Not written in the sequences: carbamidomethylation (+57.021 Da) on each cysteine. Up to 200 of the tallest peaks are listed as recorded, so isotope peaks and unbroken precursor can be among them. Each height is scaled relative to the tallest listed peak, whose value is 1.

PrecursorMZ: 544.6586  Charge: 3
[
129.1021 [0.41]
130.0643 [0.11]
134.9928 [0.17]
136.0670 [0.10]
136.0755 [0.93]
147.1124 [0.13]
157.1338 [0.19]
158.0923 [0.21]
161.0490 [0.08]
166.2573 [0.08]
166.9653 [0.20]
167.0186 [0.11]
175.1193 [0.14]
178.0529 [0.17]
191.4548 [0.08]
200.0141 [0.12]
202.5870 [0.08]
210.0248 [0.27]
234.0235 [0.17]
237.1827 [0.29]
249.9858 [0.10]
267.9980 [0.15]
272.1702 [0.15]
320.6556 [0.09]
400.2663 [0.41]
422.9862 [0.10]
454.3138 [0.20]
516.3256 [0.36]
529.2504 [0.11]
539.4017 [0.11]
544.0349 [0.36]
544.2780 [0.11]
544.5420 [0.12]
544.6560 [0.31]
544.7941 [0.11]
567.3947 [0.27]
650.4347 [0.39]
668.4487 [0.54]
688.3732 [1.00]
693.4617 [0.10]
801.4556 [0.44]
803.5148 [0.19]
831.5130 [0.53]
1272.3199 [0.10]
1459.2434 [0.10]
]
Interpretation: RLLALTYLGDVNKR - 99%
Molecular formula: C73H126N22O20
Explained intensity: 53%
Bond coverage: 7 of 13
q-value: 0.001
Measured neutral mass: 1630.954 Da
Interpreted peaks: 136.0755 [immonium Y], 158.0923 [y1-NH3], 175.1193 [y1], 454.3138 [b4], 516.3256 [y4], 539.4017 [a5], 544.6560 [prec^3], 567.3947 [b5], 650.4347 [b6-H2O], 668.4487 [b6], 688.3732 [y6], 801.4556 [y7], 803.5148 [a7], 831.5130 [b7]

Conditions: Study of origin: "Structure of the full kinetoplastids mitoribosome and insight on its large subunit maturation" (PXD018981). The study's record names Leishmania tarentolae and Trypanosoma cruzi cruzi. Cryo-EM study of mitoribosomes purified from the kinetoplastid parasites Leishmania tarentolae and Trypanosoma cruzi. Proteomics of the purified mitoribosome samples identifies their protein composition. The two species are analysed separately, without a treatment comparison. Protease used: trypsin. The mass spectrometer was Q Exactive.